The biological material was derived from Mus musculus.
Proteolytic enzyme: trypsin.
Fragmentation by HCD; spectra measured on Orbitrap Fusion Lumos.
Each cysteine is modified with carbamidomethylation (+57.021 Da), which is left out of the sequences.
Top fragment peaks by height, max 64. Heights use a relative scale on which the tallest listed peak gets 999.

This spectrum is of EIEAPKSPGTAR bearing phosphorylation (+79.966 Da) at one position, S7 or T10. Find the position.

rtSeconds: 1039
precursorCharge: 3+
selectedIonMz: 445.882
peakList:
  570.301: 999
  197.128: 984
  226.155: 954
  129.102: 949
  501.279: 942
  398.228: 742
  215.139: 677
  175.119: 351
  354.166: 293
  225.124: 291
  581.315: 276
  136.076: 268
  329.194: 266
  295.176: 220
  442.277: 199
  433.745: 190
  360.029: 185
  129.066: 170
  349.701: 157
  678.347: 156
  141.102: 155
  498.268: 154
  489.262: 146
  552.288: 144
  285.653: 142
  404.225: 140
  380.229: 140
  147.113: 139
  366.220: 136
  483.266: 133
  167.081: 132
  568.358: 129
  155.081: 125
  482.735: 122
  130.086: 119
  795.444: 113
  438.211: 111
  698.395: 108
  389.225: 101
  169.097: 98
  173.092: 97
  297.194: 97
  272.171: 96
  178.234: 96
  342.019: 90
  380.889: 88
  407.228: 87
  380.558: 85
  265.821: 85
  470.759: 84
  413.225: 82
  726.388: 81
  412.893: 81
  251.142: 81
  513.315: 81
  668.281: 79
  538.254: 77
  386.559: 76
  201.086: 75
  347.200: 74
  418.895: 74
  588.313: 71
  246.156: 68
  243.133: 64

Fits S7, not T10: y5^2 at 251.142, y4 at 404.225 and y5 at 501.279. The modification is assigned to S7: EIEAPKS(+79.97)PGTAR.

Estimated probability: 99%
Fragment assignments:
ion	m/z
int(AP-CO)	141.102
int(PG)	155.081
int(AP)	169.097
int(TA)	173.092
y1	175.119
int(EA)	201.086
a2	215.139
b2-H2O	225.124
int(PK)	226.155
b2	243.133
y2	246.156
y5^2	251.142
y6-H3PO4^2	285.653
int(APK)	297.194
y3-H2O	329.194
y3	347.200
y7-H3PO4^2	349.701
b3-H2O	354.166
y8-H3PO4^2	398.228
y4	404.225
precursor-H3PO4^3	413.225
y9-H3PO4^2	433.745
y8-H2O^2	438.211
y9^2	482.735
y5-H2O	483.266
y10-H3PO4^2	498.268
y5	501.279
y10-H2O^2	538.254
y6-H3PO4	570.301
y6	668.281
y7-H3PO4	698.395
y8-H3PO4	795.444